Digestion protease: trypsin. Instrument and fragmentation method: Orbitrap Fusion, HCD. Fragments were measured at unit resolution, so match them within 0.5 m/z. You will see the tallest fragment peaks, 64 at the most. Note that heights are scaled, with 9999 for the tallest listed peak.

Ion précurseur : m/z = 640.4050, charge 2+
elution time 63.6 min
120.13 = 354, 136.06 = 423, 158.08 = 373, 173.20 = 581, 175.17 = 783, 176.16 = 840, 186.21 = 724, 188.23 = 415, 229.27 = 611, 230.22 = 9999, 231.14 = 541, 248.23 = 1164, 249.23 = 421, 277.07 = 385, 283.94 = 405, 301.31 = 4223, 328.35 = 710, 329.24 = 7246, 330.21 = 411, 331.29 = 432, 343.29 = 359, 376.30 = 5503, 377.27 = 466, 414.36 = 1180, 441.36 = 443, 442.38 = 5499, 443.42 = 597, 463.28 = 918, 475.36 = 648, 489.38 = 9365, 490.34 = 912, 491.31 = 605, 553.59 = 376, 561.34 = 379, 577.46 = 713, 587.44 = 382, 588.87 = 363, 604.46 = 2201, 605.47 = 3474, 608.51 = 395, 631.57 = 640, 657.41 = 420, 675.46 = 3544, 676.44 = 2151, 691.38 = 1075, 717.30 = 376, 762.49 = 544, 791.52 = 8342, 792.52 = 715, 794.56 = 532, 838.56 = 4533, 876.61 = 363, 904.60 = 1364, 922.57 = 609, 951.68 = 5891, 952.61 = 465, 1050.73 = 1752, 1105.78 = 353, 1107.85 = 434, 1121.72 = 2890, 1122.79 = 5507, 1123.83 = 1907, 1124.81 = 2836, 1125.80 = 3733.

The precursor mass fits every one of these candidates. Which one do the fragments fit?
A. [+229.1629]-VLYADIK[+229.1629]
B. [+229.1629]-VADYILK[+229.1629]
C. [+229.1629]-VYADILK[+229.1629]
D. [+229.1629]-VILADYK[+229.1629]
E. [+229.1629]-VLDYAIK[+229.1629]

A.

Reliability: 0.99
Labelled peaks: immonium Y = 136.06, a1 = 301.31, b1 = 329.24, y1 = 376.30, y1 isotope = 377.27, a2 = 414.36, b2 = 442.38, b2 isotope = 443.42, y2 = 489.38, y2 isotope = 490.34, a3 = 577.46, y3 = 604.46, b3 = 605.47, parent-H2O++ = 631.57, y4-H2O = 657.41, y4 = 675.46, b5 = 791.52, b5 isotope = 792.52, y5 = 838.56, a6 = 876.61, b6 = 904.60, y6 = 951.68, y6 isotope = 952.61